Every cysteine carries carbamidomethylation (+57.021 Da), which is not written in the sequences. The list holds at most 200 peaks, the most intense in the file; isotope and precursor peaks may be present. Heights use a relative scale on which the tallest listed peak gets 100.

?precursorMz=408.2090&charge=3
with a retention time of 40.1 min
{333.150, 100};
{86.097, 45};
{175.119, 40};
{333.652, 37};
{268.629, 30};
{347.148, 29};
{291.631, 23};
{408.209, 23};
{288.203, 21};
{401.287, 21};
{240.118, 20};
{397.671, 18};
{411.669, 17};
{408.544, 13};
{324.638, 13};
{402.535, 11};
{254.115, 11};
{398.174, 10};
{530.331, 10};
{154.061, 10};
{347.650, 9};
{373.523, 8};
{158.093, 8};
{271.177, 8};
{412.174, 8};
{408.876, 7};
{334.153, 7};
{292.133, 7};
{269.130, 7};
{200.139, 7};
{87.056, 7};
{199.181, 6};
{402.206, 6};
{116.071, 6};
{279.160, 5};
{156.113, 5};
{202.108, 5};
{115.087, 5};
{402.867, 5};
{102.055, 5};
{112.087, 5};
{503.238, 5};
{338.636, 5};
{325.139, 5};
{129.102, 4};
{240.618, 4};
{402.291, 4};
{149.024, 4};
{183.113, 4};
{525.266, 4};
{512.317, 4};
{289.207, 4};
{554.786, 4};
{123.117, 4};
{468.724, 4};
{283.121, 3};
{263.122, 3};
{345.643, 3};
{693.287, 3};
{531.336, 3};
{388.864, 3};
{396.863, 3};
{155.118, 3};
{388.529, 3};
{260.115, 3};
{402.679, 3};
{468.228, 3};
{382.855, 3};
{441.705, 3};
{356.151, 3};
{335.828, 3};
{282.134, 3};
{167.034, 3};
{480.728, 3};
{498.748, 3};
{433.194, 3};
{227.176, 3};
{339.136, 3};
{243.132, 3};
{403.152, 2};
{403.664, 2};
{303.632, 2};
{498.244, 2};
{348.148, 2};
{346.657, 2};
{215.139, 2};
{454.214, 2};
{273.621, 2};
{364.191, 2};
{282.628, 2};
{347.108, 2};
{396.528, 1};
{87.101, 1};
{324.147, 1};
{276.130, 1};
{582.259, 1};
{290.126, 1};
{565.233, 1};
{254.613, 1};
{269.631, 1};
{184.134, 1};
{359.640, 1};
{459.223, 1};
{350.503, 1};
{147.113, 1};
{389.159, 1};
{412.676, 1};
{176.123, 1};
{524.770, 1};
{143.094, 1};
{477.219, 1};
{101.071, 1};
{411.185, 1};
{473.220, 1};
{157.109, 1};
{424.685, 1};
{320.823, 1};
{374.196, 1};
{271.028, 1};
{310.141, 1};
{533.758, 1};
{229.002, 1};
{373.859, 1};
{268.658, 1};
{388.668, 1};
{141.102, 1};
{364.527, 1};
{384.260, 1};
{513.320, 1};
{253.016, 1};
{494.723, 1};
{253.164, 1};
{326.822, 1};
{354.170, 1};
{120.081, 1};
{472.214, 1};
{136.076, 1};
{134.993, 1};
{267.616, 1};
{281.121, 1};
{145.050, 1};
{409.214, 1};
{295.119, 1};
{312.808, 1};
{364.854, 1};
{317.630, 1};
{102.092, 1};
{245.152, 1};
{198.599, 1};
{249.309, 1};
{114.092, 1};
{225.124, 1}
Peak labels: 86.097 (immonium L/I), 87.056 (a1+), 87.101 (immonium L/I M+1), 101.071 (immonium Q), 102.055 (immonium E), 112.087 (immonium R-NH3), 157.109 (y1-H2O+), 158.093 (y1-NH3+), 175.119 (y1+), 176.123 (y1+ M+1), 200.139 (a2+), 271.177 (y2-NH3+), 288.203 (y2+), 289.207 (y2+ M+1), 384.260 (y3-NH3+), 401.287 (y3+), 402.206 (p-H2O+++), 402.291 (y3+ M+1), 402.535 (p-NH3+++), 402.867 (p-NH3+++ M+1), 408.209 (p+++), 408.544 (p+++ M+1), 408.876 (p+++ M+2), 409.214 (p+++ M+3), 433.194 (y7-NH3++), 441.705 (y7++), 498.244 (y8++), 512.317 (y4-H2O+), 513.320 (y4-H2O+ M+1), 530.331 (y4+), 531.336 (y4+ M+1), 554.786 (y9++), 693.287 (b6+)
Candidate peptides: {"NLLQGEELLR, carrying a calcium ion in place of two protons (+37.947 Da) at an undetermined site": "90%"}
Source protein: Hypoxia-inducible factor 1-alpha (HIF1A, Q16665)
Species: Homo sapiens
Neutral mass: 1221.605 Da

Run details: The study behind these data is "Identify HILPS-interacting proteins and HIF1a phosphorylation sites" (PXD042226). Species of origin: Homo sapiens. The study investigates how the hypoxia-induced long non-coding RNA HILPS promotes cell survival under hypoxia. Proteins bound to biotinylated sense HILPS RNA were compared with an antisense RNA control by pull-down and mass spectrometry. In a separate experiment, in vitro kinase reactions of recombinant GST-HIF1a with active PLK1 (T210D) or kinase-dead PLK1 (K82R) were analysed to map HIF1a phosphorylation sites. Sample details: material: in vitro kinase reaction (recombinant GST-HIF1a); treatment: kinase: PLK1 K82R (kinase-dead control). Protease used: trypsin. The mass spectrometer used was Q Exactive, with HCD as the fragmentation method.